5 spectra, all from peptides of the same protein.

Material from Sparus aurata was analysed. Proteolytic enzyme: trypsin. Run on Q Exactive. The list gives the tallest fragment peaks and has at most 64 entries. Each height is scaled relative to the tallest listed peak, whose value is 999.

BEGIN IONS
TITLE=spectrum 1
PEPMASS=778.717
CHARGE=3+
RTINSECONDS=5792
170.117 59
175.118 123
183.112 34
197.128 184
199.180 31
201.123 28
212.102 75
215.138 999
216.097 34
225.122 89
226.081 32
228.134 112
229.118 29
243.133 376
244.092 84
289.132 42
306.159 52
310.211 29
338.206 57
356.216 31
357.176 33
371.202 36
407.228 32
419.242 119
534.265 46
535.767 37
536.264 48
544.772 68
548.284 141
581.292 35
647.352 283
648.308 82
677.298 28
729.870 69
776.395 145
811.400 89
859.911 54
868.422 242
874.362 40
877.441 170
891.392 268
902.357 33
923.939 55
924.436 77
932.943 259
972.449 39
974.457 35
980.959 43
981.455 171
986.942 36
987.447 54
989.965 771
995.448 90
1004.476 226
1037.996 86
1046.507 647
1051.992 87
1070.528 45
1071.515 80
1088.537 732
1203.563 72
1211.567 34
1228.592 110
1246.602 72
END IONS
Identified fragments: 175.118 -> y1 +R; 306.159 -> y2 +M; 419.242 -> y3 +I; 548.284 -> y4 +E; 647.352 -> y5 +V; 776.395 -> y6 +E; 877.441 -> y7 +T; 1088.537 -> y9 +PN; 544.772 -> y9++; 1203.563 -> y10 +D; 729.870 -> y12++ +RV; 811.400 -> y13++ +Y; 868.422 -> y14++ +N; 932.943 -> y15++ +E; 989.965 -> y16++ +N; 1046.507 -> y17++ +I; 243.133 -> b2 +EI; 356.216 -> b3 +I; 1246.602 -> b10; 289.132 -> y2-NH3; 974.457 -> y8-NH3; 1070.528 -> y9-H2O; 1071.515 -> y9-NH3; 535.767 -> y9-H2O++; 536.264 -> y9-NH3++; 859.911 -> y14-NH3++; 923.939 -> y15-H2O++; 924.436 -> y15-NH3++; 980.959 -> y16-H2O++; 981.455 -> y16-NH3++; 1037.996 -> y17-NH3++; 225.122 -> b2-H2O; 338.206 -> b3-H2O; 581.292 -> b5-H2O; 1228.592 -> b10-H2O; 215.138 -> a2; 201.123 -> internal EV-CO; 212.102 -> internal PN; 216.097 -> internal NT; 226.081 -> internal NE-H2O; 228.134 -> internal IN; 229.118 -> internal EV; 244.092 -> internal NE; 357.176 -> internal INE; 371.202 -> internal RVD; 534.265 -> internal YRVD
Proposed peptide: EIINENYRVDPNTEVEIMR
Estimated probability: 99%

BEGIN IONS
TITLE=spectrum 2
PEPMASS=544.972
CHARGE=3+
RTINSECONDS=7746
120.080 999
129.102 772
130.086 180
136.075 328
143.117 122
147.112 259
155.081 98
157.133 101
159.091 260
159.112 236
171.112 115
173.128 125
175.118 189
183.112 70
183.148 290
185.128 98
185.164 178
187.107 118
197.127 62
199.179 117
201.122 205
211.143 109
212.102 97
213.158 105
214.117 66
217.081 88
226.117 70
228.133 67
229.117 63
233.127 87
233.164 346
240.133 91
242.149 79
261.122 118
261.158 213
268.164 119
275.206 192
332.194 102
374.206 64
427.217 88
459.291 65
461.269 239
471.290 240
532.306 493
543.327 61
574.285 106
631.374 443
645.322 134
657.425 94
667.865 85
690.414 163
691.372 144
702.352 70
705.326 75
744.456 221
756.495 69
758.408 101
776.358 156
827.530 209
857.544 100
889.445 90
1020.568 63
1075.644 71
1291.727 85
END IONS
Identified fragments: 147.112 -> y1 +K; 275.206 -> y2 +K; 461.269 -> y4 +GE; 532.306 -> y5 +A; 631.374 -> y6 +V; 744.456 -> y7 +L; 857.544 -> y8 +L; 1075.644 -> y10 +FA; 1291.727 -> y12 +SE; 705.326 -> b6; 776.358 -> b7 +A; 889.445 -> b8 +L; 129.102 -> y1-H2O; 130.086 -> y1-NH3; 228.133 -> internal VAG; 332.194 -> internal FAL; 427.217 -> internal PISE; 574.285 -> internal PISEF; 645.322 -> internal PISEFA; 120.080 -> imm. F
Proposed peptide: MPISEFALLVAGEKK
Estimated probability: 99%

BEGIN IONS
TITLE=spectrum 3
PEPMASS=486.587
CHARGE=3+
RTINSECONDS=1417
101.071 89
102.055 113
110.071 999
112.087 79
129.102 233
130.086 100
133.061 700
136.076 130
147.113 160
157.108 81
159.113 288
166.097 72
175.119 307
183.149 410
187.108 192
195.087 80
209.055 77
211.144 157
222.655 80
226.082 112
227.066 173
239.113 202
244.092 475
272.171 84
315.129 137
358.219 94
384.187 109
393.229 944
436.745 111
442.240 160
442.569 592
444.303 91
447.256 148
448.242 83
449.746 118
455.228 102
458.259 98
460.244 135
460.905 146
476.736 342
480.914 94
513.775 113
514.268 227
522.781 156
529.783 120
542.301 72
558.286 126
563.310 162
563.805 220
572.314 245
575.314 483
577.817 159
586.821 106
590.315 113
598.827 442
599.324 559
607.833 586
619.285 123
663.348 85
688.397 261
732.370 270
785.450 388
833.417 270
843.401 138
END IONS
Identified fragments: 175.119 -> y1 +R; 444.303 -> y3 +RL; 222.655 -> y3++; 358.219 -> y5++ +RD; 458.259 -> y7++ +AE; 522.781 -> y8++ +E; 572.314 -> y9++ +V; 607.833 -> y10++ +A; 448.242 -> y11+++ +Q; 244.092 -> b2 +DQ; 315.129 -> b3 +A; 157.108 -> y1-H2O; 542.301 -> y4-NH3; 449.746 -> y7-NH3++; 513.775 -> y8-H2O++; 514.268 -> y8-NH3++; 563.310 -> y9-H2O++; 563.805 -> y9-NH3++; 598.827 -> y10-H2O++; 599.324 -> y10-NH3++; 663.348 -> y11-NH3++; 226.082 -> b2-H2O; 227.066 -> b2-NH3; 480.914 -> precursor-NH3+++; 101.071 -> imm. Q; 102.055 -> imm. E; 112.087 -> imm. R-NH3
Proposed peptide: DQAVEAERDRLR
Estimated probability: 99%

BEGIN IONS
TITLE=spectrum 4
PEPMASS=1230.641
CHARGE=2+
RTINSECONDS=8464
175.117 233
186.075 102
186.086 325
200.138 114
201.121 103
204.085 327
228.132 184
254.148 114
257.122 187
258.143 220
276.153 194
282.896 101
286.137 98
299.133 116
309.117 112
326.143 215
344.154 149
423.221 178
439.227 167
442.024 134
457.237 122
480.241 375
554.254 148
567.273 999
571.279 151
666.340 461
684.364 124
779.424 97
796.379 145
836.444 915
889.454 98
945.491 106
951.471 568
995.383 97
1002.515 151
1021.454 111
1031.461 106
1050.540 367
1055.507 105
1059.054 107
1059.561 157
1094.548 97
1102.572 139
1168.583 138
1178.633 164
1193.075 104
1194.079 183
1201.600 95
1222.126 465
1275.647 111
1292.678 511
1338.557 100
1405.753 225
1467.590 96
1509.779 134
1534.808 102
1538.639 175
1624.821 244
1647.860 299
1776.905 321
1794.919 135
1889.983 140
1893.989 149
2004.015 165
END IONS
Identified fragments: 276.153 -> y2 +EK; 423.221 -> y3 +F; 480.241 -> y4 +G; 567.273 -> y5 +S; 666.340 -> y6 +V; 779.424 -> y7 +L; 836.444 -> y8 +G; 951.471 -> y9 +D; 1050.540 -> y10 +V; 1178.633 -> y11 +K; 1292.678 -> y12 +N; 1405.753 -> y13 +I; 1647.860 -> y15 +NQ; 1776.905 -> y16 +E; 1889.983 -> y17 +L; 945.491 -> y17++; 2004.015 -> y18 +N; 1002.515 -> y18++; 1059.054 -> y19++ +L; 1102.572 -> y20++ +S; 186.086 -> b2 +AN; 257.122 -> b3 +A; 344.154 -> b4 +S; 457.237 -> b5 +L; 571.279 -> b6 +N; 684.364 -> b7 +L; 1055.507 -> b10 +ENQ; 1168.583 -> b11 +I; 1509.779 -> b14 +NKV; 1624.821 -> b15 +D; 1794.919 -> b17 +GL; 1893.989 -> b18 +V; 258.143 -> y2-H2O; 1275.647 -> y12-NH3; 326.143 -> b4-H2O; 439.227 -> b5-H2O; 554.254 -> b6-NH3; 796.379 -> b8-NH3; 889.454 -> b17-NH3++; 1222.126 -> precursor-NH3++; 200.138 -> internal LN-CO; 201.121 -> internal SL; 228.132 -> internal LN; 286.137 -> internal DGL; 1059.561 -> y19++ iso1
Proposed peptide: ANASLNLENQINKVDGLVSGFEK
Estimated probability: 99%

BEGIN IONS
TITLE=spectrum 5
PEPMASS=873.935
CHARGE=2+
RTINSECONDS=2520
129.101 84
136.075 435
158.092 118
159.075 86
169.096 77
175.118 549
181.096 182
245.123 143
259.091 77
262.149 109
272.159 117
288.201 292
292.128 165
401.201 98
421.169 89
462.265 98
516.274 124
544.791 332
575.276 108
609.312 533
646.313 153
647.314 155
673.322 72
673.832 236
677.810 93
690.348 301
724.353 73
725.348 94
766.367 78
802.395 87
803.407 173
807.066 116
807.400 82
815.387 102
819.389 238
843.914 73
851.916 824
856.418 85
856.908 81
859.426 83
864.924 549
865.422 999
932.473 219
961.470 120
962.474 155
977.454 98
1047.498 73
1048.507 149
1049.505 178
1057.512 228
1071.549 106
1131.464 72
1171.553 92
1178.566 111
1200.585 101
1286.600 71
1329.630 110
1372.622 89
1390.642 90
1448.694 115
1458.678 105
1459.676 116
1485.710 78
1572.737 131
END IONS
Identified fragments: 175.118 -> y1 +R; 262.149 -> y2 +S; 462.265 -> y4 +SL; 690.348 -> y6 +NN; 819.389 -> y7 +E; 932.473 -> y8 +I; 544.791 -> y9++ +R; 609.312 -> y10++ +E; 673.832 -> y11++ +E; 159.075 -> b2 +TG; 272.159 -> b3 +I; 401.201 -> b4 +E; 815.387 -> b7 +EER; 1057.512 -> b9 +IE; 1171.553 -> b10 +N; 1372.622 -> b12 +NS; 1485.710 -> b13 +L; 1572.737 -> b14 +S; 158.092 -> y1-NH3; 245.123 -> y2-NH3; 673.322 -> y6-NH3; 1071.549 -> y9-NH3; 1200.585 -> y10-NH3; 1329.630 -> y11-NH3; 1458.678 -> y12-NH3; 677.810 -> b12-H2O++; 864.924 -> precursor-H2O++; 865.422 -> precursor-NH3++; 259.091 -> internal EE; 1459.676 -> y12-NH3 iso1
Proposed peptide: TGIEEERIENNSLSR
Estimated probability: 99%

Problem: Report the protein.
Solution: Envoplakin a (evpla, A0A671YGU6).